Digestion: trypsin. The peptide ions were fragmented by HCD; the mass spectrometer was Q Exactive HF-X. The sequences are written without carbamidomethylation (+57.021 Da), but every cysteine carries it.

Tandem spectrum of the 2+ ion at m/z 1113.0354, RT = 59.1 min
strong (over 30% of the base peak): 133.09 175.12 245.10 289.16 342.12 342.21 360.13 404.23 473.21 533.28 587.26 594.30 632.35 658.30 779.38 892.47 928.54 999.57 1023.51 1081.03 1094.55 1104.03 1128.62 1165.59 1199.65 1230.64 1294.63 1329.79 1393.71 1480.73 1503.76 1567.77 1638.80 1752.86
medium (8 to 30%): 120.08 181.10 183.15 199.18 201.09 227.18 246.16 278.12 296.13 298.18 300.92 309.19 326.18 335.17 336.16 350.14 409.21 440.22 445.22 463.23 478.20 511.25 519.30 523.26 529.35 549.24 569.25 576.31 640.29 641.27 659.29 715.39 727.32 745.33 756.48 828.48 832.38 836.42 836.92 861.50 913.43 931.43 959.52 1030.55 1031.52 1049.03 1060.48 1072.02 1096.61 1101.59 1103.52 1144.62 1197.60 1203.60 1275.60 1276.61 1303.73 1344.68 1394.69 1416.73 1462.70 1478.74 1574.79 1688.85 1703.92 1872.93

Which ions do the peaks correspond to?
- 175.12: y1
- 181.10: b2-CH4SO
- 201.09: EA internal
- 245.10: b2
- 246.16: y2
- 296.13: b3-CH4SO
- 326.18: PDL internal
- 342.12: b3-H2O
- 360.13: b3
- 404.23: y4
- 409.21: b4-CH4SO
- 440.22: PDLN internal
- 445.22: a4
- 473.21: b4
- 523.26: b5-CH4SO
- 533.28: y5
- 569.25: b5-H2O
- 587.26: b5
- 594.30: b6-CH4SO
- 632.35: y6
- 640.29: b6-H2O
- 641.27: b6-NH3
- 658.30: b6
- 727.32: b7-H2O
- 745.33: b7
- 779.38: y7
- 892.47: y8
- 913.43: b9-H2O
- 931.43: b9
- 959.52: y9-CH4SO
- 1023.51: y9
- 1030.55: y10-CH4SO
- 1060.48: b10
- 1081.03: precursor-CH4SO 2+
- 1094.55: y10
- 1101.59: y11-CH4SO
- 1104.03: precursor-H2O 2+
- 1165.59: y11
- 1230.64: y12-CH4SO
- 1294.63: y12
- 1393.71: y13
- 1416.73: y14-CH4SO
- 1480.73: y14
- 1503.76: y15-CH4SO
- 1567.77: y15
- 1638.80: y16
- 1688.85: y17-CH4SO
- 1752.86: y17

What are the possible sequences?
M(+15.99)PDLNASSVEAAMLM(+15.99)VEGTAR [confident, 99%]

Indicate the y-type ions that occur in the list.
y1, y2, y4, y5, y6, y7, y8, y9, y10, y11, y12, y13, y14, y15, y16 and y17.

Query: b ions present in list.
b2, b3, b4, b5, b6, b7, b9 and b10.

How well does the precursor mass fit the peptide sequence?
Theoretical m/z 1113.0160; mass error +17.5 ppm.

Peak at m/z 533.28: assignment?
m/z 533.28 is identified as y5, representing the last 5 residues (EGTAR), charge 1+.